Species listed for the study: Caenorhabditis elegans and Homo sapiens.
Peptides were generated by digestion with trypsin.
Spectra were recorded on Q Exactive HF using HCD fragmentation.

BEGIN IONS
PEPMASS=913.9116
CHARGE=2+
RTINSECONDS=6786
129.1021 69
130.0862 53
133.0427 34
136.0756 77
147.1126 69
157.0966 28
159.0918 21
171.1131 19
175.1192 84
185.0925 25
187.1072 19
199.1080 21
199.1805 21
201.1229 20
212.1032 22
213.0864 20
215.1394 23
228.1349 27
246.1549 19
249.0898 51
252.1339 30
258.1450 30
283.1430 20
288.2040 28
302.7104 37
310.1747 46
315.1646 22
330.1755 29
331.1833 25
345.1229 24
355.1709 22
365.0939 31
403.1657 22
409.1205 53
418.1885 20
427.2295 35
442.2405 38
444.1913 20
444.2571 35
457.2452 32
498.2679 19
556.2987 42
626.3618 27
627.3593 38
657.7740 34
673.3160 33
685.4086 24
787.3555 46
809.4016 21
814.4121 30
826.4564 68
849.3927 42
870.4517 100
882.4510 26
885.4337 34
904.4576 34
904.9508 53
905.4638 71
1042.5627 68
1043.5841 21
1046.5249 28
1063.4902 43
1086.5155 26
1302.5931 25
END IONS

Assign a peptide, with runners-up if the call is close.
M[+15.9949]TC[+57.0215]VQQYINSEFYK
Estimated probability: 99%

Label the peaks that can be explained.
136.0756 -> Y immonium, 147.1126 -> y1, 129.1021 -> y1-18, 409.1205 -> b3, 130.0862 -> y1-17, 249.0898 -> b2, 787.3555 -> y6, 310.1747 -> y2, 133.0427 -> C(cam) immonium, 673.3160 -> y5, 457.2452 -> y3, 1302.5931 -> y10-17, 185.0925 -> b2-64, 345.1229 -> b3-64, 315.1646 -> internal INS, 444.1913 -> b4-64

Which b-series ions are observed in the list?
b2 and b3.